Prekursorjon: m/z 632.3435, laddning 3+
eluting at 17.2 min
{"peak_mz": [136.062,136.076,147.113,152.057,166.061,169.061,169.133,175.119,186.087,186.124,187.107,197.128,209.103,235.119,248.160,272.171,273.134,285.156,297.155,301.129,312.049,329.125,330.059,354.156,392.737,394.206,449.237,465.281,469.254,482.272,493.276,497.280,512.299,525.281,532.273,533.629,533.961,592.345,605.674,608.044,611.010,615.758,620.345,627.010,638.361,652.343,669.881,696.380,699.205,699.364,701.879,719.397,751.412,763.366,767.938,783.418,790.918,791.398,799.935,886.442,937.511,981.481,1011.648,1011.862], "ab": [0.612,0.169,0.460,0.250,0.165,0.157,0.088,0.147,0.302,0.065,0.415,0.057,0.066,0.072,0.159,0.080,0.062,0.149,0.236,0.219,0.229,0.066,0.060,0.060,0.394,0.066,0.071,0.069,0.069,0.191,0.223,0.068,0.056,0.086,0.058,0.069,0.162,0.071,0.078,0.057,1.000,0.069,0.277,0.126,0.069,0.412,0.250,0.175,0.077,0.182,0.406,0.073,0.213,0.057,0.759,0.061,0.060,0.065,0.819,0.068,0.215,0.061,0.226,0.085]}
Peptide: [Gln->pyro-Glu]-QGKPVVGRPGNIIM[Oxidation]SGGTK
Match confidence: probable
Next best: none close
Monoisotopic mass: 1894.0095 Da | Explained intensity: 50% | Bond coverage: 8 of 18 | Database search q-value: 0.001 | Source protein: TldD/PmbA family protein (CCNA_02915, A0A0H3CB00) | Organism: Caulobacter vibrioides | Order not fixed by the main ion series: Q1-G2, G7-M14, S15-G17
Interpreted peaks: 611.010 [p-CH4SO^3], 799.935 [y16^2], 767.938 [y16-CH4SO^2], 147.113 [y1], 652.343 [y13^2], 701.879 [y14^2], 620.345 [y13-CH4SO^2], 669.881 [y14-CH4SO^2], 297.155 [b3], 493.276 [b5], 751.412 [y15^2], 248.160 [y2], 169.061 [b2], 285.156 [internal-GNI], 449.237 [y5], 592.345 [b6], 533.629 [y16^3], 465.281 [a5], 394.206 [b4], 532.273 [y6-CH4SO]

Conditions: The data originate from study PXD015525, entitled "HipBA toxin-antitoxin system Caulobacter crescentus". Sample organism: Caulobacter vibrioides NA1000. Experimental condition: strain: NA1000; material: cells; genotype: wild type; time: exponential phase; medium: PYE; extract: SCX fraction, IMAC phosphopeptide enrichment. Proteins were digested with trypsin. Which instrument and fragmentation? Q Exactive and HCD.